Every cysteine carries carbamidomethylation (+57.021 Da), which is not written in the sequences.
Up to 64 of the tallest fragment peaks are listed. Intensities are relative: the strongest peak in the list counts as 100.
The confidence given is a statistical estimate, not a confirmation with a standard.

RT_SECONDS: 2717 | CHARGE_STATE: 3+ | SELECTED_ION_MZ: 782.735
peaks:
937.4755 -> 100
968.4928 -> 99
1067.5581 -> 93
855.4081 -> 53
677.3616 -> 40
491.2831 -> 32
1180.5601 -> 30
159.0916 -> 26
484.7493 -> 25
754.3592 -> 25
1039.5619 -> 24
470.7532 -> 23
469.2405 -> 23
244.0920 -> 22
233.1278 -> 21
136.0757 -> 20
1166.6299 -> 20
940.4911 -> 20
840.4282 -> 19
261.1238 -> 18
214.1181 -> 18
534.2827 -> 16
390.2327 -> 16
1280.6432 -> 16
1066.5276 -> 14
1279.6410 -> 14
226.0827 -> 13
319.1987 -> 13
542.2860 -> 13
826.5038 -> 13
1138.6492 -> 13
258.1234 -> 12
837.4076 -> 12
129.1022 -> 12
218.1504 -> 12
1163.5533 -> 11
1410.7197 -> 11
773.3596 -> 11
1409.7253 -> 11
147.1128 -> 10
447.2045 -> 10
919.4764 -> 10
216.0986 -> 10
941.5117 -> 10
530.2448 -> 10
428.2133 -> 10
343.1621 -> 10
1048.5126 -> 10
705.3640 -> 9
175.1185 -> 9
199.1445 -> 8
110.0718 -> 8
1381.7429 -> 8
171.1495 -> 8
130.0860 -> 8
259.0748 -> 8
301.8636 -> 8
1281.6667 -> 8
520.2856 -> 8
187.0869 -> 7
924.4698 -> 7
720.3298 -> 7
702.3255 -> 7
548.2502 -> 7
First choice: AWQRPDTIVVNEPYWTATAK
Confidence: firm, 99%
Mods: none
Cleavages seen: 16 of 19
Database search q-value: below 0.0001
Ion assignments: 937.4755 y8, 968.4928 b8, 1067.5581 b9, 855.4081 b7, 677.3616 y6, 491.2831 y5, 1180.5601 y10, 159.0916 immonium W, 484.7493 b8(2+), 754.3592 b6, 1039.5619 a9, 469.2405 y8(2+), 244.0920 internal NE, 233.1278 internal PY-28, 136.0757 immonium Y, 1166.6299 b10, 840.4282 y7, 261.1238 internal PY, 214.1181 internal VN, 534.2827 b9(2+), 390.2327 y4, 1280.6432 y11 iso1, 1066.5276 y9, 1279.6410 y11, 226.0827 internal NE-18, 319.1987 y3, 542.2860 b4, 258.1234 b2, 837.4076 b7-18, 129.1022 y1-18, 218.1504 y2, 1163.5533 y10-17, 1410.7197 b12 iso1, 1409.7253 b12, 147.1128 y1, 447.2045 internal PYW, 919.4764 y8-18, 216.0986 internal NE-28, 428.2133 b7(2+), 343.1621 internal VNE, 1048.5126 y9-18, 705.3640 b12(2+), 199.1445 internal VV, 171.1495 internal VV-28, 130.0860 y1-17, 720.3298 internal PYWTAT, 548.2502 internal PYWT

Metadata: Digestion was done with trypsin. Peptides were fragmented with HCD and the spectra were recorded on Q Exactive.